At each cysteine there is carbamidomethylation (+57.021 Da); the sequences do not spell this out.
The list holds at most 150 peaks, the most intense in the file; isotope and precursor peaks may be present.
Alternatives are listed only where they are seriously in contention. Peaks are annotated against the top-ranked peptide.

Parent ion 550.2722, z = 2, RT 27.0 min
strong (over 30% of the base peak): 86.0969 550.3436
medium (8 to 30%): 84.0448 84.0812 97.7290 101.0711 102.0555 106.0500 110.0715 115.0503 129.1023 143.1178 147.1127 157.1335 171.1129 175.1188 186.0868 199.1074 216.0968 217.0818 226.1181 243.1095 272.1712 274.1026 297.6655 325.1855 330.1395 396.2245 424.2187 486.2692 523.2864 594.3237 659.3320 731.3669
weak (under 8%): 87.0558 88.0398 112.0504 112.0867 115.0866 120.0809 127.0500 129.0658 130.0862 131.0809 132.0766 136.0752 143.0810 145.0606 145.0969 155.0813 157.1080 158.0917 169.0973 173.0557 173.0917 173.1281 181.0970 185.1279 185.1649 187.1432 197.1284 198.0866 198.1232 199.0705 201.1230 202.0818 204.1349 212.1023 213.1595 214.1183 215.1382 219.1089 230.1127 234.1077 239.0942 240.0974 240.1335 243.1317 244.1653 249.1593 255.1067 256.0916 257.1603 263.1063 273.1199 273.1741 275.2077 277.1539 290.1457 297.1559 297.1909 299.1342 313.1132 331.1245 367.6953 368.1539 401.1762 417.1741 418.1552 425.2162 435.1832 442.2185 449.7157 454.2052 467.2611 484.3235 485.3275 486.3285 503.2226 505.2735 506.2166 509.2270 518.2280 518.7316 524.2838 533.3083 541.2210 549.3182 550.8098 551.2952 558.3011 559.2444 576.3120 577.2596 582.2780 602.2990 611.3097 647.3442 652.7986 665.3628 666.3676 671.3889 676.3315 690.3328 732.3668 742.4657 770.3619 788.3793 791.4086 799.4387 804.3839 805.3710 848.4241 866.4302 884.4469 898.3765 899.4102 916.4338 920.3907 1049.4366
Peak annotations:
106.0500: y1
234.1077: y2
435.1832: y5
506.2166: y6
577.2596: y7
676.3315: y8
804.3839: y9
199.1074: b2
424.2187: b4
523.2864: b5
594.3237: b6
665.3628: b7
866.4302: b10
88.0398: y1-H2O
216.0968: y2-H2O
217.0818: y2-NH3
273.1199: y3-H2O
274.1026: y3-NH3
330.1395: y4-H2O
331.1245: y4-NH3
417.1741: y5-H2O
418.1552: y5-NH3
559.2444: y7-H2O
181.0970: b2-H2O
505.2735: b5-H2O
576.3120: b6-H2O
647.3442: b7-H2O
791.4086: b9-H2O
848.4241: b10-H2O
171.1129: a2
396.2245: a4
202.0818: int SGG
212.1023: int AAS-H2O
230.1127: int AAS
243.1095: int GGQ
325.1855: int PQV
467.2611: int PQVAA
84.0448: imm Q-NH3
101.0711: imm Q
666.3676: b7 iso1
Suggested sequence: PTPQVAASGGQS (confidence 0.99)
PTMs: none | Calculated mass: 1098.5306 Da | Mass error: -0.6 ppm | Share of listed intensity explained: 30% | Cleavages seen: 8 of 11 | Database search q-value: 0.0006 | Protein: Serine/threonine-protein phosphatase 2A 56 kDa regulatory subunit beta isoform (Ppp2r5b, Q6PD28) | Taxon: Mus musculus | Measured neutral mass: 1098.530 Da

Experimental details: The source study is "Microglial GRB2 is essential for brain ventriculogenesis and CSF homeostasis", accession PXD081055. Organism of origin: Mus musculus. The sample: material: whole brain; genotype: wild type (Grb2 fl/fl control). The proteins underwent trypsin digestion. For these measurements the instrument was Q Exactive Plus and fragmentation was done by HCD.